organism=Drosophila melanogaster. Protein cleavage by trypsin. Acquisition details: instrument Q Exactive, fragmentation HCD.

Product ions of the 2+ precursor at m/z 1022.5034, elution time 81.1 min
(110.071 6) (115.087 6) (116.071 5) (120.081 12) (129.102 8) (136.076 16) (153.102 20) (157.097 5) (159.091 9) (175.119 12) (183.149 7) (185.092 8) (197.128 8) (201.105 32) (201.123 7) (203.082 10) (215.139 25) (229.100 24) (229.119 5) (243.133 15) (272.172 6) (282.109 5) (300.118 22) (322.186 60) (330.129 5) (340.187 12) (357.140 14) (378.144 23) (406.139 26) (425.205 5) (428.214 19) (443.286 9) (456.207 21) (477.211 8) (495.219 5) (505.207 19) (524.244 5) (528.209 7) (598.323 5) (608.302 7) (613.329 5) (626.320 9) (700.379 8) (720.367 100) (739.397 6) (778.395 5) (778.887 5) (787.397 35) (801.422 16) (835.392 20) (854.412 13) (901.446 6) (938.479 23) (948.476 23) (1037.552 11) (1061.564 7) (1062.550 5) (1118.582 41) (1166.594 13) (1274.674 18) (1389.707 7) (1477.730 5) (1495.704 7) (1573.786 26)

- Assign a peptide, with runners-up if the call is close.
  EIPMPSDGVGLIDPVSDFR, very strong

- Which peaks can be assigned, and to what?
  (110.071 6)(?) (115.087 6)(?) (116.071 5)(?) (120.081 12)(immonium F) (129.102 8)(GV-CO internal) (136.076 16)(?) (153.102 20)(?) (157.097 5)(GV internal) (159.091 9)(?) (175.119 12)(y1) (183.149 7)(?) (185.092 8)(PS internal) (197.128 8)(PV internal) (201.105 32)(PM-CO internal) (201.123 7)(ID-CO internal) (203.082 10)(?) (215.139 25)(a2) (229.100 24)(PM internal) (229.119 5)(ID internal) (243.133 15)(b2) (272.172 6)(?) (282.109 5)(PSD-H2O internal) (300.118 22)(PSD internal) (322.186 60)(y2) (330.129 5)(?) (340.187 12)(b3) (357.140 14)(PSDG internal) (378.144 23)(?) (406.139 26)(?) (425.205 5)(?) (428.214 19)(?) (443.286 9)(?) (456.207 21)(PSDGV internal) (477.211 8)(?) (495.219 5)(?) (505.207 19)(?) (524.244 5)(y4) (528.209 7)(PMPSD internal) (598.323 5)(?) (608.302 7)(?) (613.329 5)(?) (626.320 9)(?) (700.379 8)(?) (720.367 100)(y6) (739.397 6)(?) (778.395 5)(y15-H2O++) (778.887 5)(y15-NH3++) (787.397 35)(y15++) (801.422 16)(?) (835.392 20)(y7) (854.412 13)(?) (901.446 6)(y17++) (938.479 23)(?) (948.476 23)(y8) (1037.552 11)(?) (1061.564 7)(y9) (1062.550 5)(?) (1118.582 41)(y10) (1166.594 13)(?) (1274.674 18)(y12) (1389.707 7)(y13) (1477.730 5)(?) (1495.704 7)(?) (1573.786 26)(y15)

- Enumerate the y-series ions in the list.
  y1, y2, y4, y6, y7, y8, y9, y10, y12, y13, y15 and y17.